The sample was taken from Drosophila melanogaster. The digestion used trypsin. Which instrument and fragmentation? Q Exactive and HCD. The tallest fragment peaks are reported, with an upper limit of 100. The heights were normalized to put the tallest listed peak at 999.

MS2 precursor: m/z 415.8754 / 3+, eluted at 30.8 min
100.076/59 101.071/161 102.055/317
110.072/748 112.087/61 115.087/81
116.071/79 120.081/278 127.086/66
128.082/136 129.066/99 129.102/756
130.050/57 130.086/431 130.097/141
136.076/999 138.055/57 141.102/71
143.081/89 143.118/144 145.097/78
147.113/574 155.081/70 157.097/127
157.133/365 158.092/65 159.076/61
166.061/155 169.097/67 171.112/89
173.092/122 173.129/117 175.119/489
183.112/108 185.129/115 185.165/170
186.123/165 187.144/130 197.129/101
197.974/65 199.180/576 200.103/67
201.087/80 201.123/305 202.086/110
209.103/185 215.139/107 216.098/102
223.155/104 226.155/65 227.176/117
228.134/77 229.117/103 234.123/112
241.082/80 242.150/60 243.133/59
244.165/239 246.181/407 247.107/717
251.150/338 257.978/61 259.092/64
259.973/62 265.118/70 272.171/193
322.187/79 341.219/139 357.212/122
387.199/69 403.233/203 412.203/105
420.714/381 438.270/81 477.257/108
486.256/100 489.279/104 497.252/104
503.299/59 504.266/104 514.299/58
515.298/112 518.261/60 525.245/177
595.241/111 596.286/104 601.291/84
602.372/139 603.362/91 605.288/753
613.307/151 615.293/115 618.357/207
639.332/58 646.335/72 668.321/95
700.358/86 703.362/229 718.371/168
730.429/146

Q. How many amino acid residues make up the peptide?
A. Length: 10 residues.

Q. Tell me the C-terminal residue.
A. It is lysine (K).

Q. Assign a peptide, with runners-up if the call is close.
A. EYLHAQEEVK, 99%

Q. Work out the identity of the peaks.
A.
* 136.076 = immonium Y
* 129.102 = y1-H2O
* 110.072 = immonium H
* 147.113 = y1
* 130.086 = y1-NH3
* 246.181 = y2
* 420.714 = y7++
* 102.055 = a1
* 703.362 = y6
* 525.245 = b4-H2O
* 101.071 = immonium Q
* 357.212 = y3-H2O
* 615.293 = y5-NH3
* 477.257 = y8++
* 412.203 = y7-NH3++
* 504.266 = y4
* 596.286 = b5-H2O
* 486.256 = y4-H2O
* 322.187 = LHA internal
* 265.118 = a2

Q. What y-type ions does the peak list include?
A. y1, y2, y4, y6, y7 and y8.